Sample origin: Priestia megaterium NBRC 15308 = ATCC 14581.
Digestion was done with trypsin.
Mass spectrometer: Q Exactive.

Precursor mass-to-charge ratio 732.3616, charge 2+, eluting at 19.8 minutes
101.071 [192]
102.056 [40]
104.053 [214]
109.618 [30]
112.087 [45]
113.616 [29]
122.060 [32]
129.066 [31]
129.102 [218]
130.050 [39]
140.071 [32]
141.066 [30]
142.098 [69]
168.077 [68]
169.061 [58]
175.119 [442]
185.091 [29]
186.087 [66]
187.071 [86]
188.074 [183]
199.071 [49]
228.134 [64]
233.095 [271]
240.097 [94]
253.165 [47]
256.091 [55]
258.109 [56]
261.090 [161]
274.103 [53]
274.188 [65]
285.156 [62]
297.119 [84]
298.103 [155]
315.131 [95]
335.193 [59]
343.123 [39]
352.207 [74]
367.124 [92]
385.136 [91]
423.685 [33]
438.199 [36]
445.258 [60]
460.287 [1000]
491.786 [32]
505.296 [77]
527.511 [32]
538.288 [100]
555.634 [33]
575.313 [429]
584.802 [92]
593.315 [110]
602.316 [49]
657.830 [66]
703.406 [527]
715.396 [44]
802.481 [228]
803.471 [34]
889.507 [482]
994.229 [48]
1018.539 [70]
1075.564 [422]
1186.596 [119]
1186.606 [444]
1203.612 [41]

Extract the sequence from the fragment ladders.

Given a precursor m/z of 732.3616 and a charge of 2+, the neutral mass equals 1462.709 Da.

y series, C-terminal end first, starting from the mass of water plus a proton (19.018):
y1 175.119: +156.101 = R
y2 274.188: +99.069 = V
y ion 460.287: +186.099 = possibly W, or S + V
y ion 575.313: +115.026 = D
y ion 703.406: +128.093 = K
y ion 802.481: +99.075 = V
y ion 889.507: +87.026 = S
y ion 1018.539: +129.032 = E
y ion 1075.564: +57.025 = G
The gap from the last y ion to the whole peptide (MH+) is 388.15, which corresponds to a gap, left open

What the steps support is [gap 388.15]GESVKD[gap 186.099]VR; they leave the rest open.

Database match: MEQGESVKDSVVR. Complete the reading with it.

- MEQ: calculated 388.142, observed 388.15
- SV: calculated 186.100, observed 186.099
Its calculated mass is 1462.709 Da, and the precursor gives 1462.709.

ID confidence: 0.99
Peaks accounted for: immonium Q (101.07); immonium E (102.06); immonium M (104.05); immonium R-NH3 (112.09); int. GE-H2O (169.06); y(1) (175.12); int. QG (186.09); int. GE (187.07); a(2) (233.10); int. EQ-H2O (240.10); int. GES-H2O (256.09); int. EQ (258.11); b(2) (261.09); int. GES (274.10); y(2) (274.19); int. EQG-H2O (297.12); int. EQG (315.13); y(6) 2+ (352.21); y(8) 2+ (445.26); y(4) (460.29); y(10) 2+ (538.29); y(5) (575.31); y(11)-H2O 2+ (593.32); y(11) 2+ (602.32); y(12)-H2O 2+ (657.83); y(6) (703.41); y(7) (802.48); y(8) (889.51); y(9) (1018.54); y(10) (1075.56); y(11)-NH3 (1186.61)